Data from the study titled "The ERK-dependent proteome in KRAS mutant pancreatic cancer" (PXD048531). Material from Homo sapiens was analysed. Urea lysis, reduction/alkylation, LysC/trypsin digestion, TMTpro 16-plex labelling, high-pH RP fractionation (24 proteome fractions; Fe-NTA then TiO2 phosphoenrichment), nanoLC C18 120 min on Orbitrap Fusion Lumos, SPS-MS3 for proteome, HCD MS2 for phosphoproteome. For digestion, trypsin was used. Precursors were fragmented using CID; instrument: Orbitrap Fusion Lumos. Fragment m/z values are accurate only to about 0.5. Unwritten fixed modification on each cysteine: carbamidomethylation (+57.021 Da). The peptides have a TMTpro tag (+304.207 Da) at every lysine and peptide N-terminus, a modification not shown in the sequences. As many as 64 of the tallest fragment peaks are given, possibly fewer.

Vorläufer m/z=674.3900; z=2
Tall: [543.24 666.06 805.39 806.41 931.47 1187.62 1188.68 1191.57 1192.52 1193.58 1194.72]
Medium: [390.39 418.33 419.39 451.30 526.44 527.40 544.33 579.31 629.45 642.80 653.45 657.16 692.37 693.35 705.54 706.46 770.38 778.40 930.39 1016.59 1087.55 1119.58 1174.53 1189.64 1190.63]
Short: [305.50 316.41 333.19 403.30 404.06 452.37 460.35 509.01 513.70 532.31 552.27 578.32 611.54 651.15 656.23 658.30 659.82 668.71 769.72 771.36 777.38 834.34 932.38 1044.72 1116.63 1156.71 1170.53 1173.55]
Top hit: LCNIPLASR
Certainty: 99%
Runners-up: none
Backbone bonds with an ion: 6 of 8
Measured neutral mass: 1346.765 Da
Matched peaks:
543.24 y5+
805.39 b4+
418.33 b1+
930.39 y8+
692.37 b3+
390.39 a1+
770.38 y7+
777.38 a4+
1173.55 b8+
578.32 b2+
1156.71 b8-NH3+
656.23 y6+
333.19 y3+